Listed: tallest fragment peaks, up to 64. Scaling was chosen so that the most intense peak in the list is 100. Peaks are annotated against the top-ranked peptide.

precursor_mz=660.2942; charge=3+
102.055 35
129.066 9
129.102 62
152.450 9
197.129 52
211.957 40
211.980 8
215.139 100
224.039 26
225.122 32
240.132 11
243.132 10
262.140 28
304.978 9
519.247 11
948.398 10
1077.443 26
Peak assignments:
262.140 → y(2) +DK
519.247 → y(5) +GEA
215.139 → b(2) +TI
129.102 → y(1)-H2O
197.129 → b(2)-H2O
102.055 → immonium E
Plausible peptides:
1) TIDDIANSTDNHYGEADK, probability 0.60

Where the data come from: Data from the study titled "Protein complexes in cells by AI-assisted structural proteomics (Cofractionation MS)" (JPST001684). Biological source: Bacillus subtilis subsp. subtilis str. 168. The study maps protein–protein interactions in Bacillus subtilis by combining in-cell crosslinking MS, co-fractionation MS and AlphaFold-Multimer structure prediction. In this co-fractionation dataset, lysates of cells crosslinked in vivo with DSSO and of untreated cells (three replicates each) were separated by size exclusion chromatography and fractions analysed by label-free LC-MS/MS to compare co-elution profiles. Recorded for this sample: strain: 168. Digestion: trypsin. Mass spectrometer used: Q Exactive.